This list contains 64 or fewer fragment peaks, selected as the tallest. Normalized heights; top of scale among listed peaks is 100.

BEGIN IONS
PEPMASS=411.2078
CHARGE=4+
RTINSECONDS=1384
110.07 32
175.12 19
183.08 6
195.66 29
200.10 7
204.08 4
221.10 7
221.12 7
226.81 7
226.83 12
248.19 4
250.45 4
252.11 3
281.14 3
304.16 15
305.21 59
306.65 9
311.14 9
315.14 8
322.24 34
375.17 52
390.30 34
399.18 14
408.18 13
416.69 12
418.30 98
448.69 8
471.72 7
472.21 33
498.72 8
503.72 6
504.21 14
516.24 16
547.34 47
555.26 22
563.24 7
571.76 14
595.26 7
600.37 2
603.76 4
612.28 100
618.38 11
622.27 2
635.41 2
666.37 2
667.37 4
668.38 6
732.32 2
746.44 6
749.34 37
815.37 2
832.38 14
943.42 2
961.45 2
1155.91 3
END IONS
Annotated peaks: 110.07 Imm-H | 175.12 y1+ | 200.10 int AQ | 221.12 y3++ | 250.45 y7+++ | 252.11 int HGG | 304.16 y2+ | 305.21 cleaved tag | 306.65 y6++ | 375.17 y7++ | 390.30 a1+ | 416.69 y8-CH4SO++ | 418.30 b1+ | 448.69 y8++ | 503.72 y9-H2O++ | 504.21 y9-NH3++ | 547.34 b2+ | 555.26 y5+ | 595.26 y6-NH3+ | 600.37 b3-H2O+ | 603.76 y11-H2O++ | 612.28 y6+ | 618.38 b3+ | 732.32 y7-NH3+ | 746.44 b4+ | 749.34 y7+ | 832.38 y8-CH4SO+
Call: (+304.21)-IEAQM(+15.99)HGGGHER [0.99]
Calculated mass: 1640.8014 Da; Explained intensity: 71%; Bonds covered: 10 of 11; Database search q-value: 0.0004; Measured neutral mass: 1640.802 Da

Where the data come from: The protease here was trypsin. The mass spectrometer was Orbitrap Fusion Lumos.